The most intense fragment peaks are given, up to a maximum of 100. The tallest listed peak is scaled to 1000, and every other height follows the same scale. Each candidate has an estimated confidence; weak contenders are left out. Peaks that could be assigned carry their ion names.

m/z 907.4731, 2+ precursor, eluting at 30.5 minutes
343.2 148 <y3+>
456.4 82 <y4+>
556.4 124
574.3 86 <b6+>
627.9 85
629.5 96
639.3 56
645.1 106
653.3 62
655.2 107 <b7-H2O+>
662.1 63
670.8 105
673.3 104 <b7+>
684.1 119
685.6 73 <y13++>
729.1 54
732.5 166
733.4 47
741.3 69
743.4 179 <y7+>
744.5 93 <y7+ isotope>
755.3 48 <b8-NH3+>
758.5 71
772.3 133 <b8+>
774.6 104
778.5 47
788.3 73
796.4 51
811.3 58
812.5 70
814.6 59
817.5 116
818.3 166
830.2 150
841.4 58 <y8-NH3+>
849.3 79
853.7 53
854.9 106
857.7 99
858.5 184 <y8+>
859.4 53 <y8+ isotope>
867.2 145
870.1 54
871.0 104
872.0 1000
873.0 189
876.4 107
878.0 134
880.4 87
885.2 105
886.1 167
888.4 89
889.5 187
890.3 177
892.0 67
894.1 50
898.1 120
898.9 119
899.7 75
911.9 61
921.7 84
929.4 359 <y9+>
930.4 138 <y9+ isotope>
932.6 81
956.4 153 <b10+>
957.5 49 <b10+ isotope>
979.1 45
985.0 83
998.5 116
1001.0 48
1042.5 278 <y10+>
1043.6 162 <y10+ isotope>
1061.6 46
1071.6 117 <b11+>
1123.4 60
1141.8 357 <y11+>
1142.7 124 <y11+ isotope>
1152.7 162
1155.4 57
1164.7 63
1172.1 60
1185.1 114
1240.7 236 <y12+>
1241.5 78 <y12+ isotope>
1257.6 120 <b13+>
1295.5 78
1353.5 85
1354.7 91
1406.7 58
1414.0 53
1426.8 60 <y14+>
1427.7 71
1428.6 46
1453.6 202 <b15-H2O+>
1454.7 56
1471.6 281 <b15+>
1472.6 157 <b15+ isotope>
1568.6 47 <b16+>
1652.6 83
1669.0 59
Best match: VC(+57.02)GAGEVVLADGETLPVK
Conf.: 99%
PTMs: carbamidomethylation on C2
Formula: C78H132N20O27S
Monoisotopic mass: 1812.9292 Da
Precursor error: +1.4 ppm

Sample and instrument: Species of origin: Eubacterium limosum. Proteome of Eubacterium limosum grown on gamma-butyrobetaine to identify enzymes for its demethylation. Four biological replicate cultures were analyzed; comparison to lactate-grown cells comes from earlier datasets. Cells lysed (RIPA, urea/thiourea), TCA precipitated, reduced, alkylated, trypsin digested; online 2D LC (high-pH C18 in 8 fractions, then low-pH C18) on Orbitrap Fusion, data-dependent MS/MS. Sample details: strain: ATCC 8486; genome: CP019962.1; material: cells; treatment: gamma-butyrobetaine as growth substrate; dose: 50 mM; medium: defined anaerobic low salt medium. For digestion, trypsin was used. Spectra from Orbitrap Fusion. MS2 resolution: low (0.5 m/z tolerance).